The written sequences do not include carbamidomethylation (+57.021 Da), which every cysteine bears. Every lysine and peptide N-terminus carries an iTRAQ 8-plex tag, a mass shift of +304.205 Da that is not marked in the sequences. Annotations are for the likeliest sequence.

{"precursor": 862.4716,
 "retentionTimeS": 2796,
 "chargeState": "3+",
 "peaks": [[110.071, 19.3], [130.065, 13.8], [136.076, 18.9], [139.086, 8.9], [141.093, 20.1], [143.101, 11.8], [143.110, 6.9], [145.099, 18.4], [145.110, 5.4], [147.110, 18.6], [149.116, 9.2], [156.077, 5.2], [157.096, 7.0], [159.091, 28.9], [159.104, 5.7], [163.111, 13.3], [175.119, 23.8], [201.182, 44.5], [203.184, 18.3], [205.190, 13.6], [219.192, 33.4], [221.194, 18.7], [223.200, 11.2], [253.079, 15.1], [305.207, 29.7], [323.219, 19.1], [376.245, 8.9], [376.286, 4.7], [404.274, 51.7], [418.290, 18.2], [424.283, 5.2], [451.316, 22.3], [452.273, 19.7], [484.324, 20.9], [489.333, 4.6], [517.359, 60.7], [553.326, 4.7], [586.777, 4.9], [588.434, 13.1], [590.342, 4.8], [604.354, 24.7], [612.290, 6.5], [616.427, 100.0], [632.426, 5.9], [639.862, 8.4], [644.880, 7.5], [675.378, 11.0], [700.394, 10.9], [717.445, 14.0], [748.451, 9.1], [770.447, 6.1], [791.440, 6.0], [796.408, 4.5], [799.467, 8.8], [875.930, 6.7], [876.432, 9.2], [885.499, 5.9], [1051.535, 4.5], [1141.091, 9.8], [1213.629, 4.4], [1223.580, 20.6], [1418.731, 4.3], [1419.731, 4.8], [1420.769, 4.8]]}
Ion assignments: 175.119 [y_1 +R], 484.324 [y_4 +PIV], 644.880 [y_8^2], 452.273 [b_1 +F], 553.326 [b_2 +T], 700.394 [b_3 +F], 799.467 [b_4 +V], 1051.535 [b_12^2], 424.283 [a_1], 136.076 [imm(Y)]
Assignment: FTFVYGYDENKEPIVR
P(correct): 0.90
Modified residues: only the fixed ones | Formula: C107[13C]14H181N27[15N]2O33 | Monoisotopic mass: 2584.3787 Da | Matched intensity: 13% | Bonds covered: 7 of 15 | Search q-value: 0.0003 | Measured neutral mass: 2584.393 Da | Order taken from the database: Y5-D8, E9-E12, P13-V15

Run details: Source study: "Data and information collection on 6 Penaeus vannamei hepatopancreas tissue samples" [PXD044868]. Organism(s): Penaeus vannamei. Sample conditions: material: hepatopancreas; treatment: white spot syndrome virus infection; time: 12 h post infection. Enzymatic digestion was performed using trypsin. The data come from Q Exactive HF.